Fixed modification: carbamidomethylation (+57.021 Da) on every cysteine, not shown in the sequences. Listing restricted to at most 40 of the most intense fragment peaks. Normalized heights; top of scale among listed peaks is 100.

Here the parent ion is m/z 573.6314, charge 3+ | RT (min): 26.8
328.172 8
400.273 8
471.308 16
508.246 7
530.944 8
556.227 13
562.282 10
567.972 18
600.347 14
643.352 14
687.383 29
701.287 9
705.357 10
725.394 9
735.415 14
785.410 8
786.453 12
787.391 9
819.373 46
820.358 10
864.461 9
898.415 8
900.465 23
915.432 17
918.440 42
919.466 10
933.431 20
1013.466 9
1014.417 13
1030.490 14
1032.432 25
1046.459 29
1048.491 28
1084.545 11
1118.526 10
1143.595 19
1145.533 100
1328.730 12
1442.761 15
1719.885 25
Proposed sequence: EFNGKELN(+0.98)VSEAKPR
Certainty: 80%
Competing matches: EFN(+0.98)GKELNVSEAKPR 20%
Species: Chryseobacterium nematophagum
Precursor neutral mass: 1717.872 Da
Marked peaks, taking the likeliest candidate: [(400.273, "y3"), (471.308, "y4"), (508.246, "b9-NH3^2"), (600.347, "y5"), (687.383, "y6"), (786.453, "y7"), (915.432, "b8-H2O"), (933.431, "b8"), (1143.595, "y10"), (1328.730, "y12"), (1442.761, "y13")]

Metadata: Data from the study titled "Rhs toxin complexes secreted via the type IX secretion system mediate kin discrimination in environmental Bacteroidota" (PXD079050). The sample derives from Chryseobacterium nematophagum. Experimental condition: material: culture supernatant (secreted proteins); time: overnight culture; extract: TCA precipitation. The peptides come from proteins digested with trypsin. Instrument = timsTOF HT.